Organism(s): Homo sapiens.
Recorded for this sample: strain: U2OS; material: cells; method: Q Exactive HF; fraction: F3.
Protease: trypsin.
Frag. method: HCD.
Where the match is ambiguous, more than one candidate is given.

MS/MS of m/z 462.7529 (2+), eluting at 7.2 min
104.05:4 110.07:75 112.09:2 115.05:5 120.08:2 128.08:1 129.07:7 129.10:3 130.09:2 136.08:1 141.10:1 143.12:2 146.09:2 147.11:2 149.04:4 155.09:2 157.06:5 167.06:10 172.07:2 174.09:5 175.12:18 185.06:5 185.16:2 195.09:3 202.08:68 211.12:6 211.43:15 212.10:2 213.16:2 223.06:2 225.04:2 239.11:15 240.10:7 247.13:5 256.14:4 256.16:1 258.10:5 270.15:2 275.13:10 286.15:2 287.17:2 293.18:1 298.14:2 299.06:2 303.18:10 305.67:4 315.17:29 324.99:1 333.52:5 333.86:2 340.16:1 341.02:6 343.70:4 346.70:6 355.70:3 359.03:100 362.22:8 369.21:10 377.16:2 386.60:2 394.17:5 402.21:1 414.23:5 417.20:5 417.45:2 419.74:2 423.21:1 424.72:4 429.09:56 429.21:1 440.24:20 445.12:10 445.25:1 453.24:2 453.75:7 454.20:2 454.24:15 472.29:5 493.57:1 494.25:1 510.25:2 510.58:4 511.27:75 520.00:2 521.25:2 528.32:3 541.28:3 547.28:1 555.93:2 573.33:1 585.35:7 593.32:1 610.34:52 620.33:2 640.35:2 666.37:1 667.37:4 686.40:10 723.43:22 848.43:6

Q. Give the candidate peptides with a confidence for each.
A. SNLVAHQR, 0.99

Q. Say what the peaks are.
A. 175.12 is y1, 303.18 is y2, 440.24 is y3, 511.27 is y4, 256.14 is y4^2, 610.34 is y5, 305.67 is y5^2, 723.43 is y6, 362.22 is y6^2, 202.08 is b2, 315.17 is b3, 414.23 is b4, 286.15 is y2-17, 423.21 is y3-17, 494.25 is y4-17, 593.32 is y5-17, 185.06 is b2-17, 298.14 is b3-17, 174.09 is a2, 287.17 is a3, 453.75 is p-18^2, 454.24 is p-17^2, 185.16 is internal LV-28, 213.16 is internal LV, 110.07 is Imm-H, 112.09 is Imm-R-17

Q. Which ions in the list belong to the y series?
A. y1, y2, y3, y4, y5 and y6.

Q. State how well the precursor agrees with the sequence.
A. With a calculated m/z of 462.7541, the error comes to -2.7 ppm.